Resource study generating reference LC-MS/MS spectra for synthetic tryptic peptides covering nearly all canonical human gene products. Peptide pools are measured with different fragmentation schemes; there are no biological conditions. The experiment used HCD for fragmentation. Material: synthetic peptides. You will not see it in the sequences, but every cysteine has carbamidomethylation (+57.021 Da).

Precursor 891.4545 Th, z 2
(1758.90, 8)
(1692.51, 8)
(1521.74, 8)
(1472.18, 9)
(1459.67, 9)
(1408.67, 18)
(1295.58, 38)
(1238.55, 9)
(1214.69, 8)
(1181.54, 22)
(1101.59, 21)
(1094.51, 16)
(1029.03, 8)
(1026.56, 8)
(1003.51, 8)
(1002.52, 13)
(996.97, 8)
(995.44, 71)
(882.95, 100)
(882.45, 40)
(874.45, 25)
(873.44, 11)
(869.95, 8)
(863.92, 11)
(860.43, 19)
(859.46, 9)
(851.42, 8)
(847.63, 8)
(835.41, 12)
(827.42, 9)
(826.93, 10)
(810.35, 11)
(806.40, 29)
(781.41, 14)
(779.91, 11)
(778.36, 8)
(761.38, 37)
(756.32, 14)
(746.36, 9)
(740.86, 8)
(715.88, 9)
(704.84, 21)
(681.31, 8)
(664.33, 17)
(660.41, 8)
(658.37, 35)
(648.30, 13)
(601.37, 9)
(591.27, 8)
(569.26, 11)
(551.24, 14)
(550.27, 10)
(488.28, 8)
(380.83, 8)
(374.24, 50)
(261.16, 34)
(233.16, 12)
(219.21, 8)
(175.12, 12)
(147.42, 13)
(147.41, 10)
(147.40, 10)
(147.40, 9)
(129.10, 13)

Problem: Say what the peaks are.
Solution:
| m/z | ion |
|---|---|
| 129.10 | y1-H2O |
| 233.16 | a2 |
| 261.16 | b2 |
| 374.24 | b3 |
| 488.28 | int(FLLN) |
| 550.27 | y4 |
| 591.27 | y10 2+ |
| 601.37 | b5 |
| 648.30 | y11 2+ |
| 681.31 | y5 |
| 704.84 | y12 2+ |
| 761.38 | y13 2+ |
| 810.35 | y6 |
| 882.45 | precursor-H2O 2+ |
| 882.95 | precursor-NH3 2+ |
| 995.44 | y8 |
| 1094.51 | y9 |
| 1101.59 | b10 |
| 1181.54 | y10 |
| 1295.58 | y11 |
| 1408.67 | y12 |
| 1521.74 | y13 |

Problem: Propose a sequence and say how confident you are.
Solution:
- LFLLNSVGQEMSRCK (confidence 0.99)

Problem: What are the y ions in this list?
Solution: y4, y5, y6, y8, y9, y10, y11, y12 and y13.

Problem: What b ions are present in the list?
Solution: b2, b3, b5 and b10.

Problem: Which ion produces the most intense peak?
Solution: The ion precursor-NH3 2+ accounts for m/z 882.95: the whole peptide after loss of ammonia.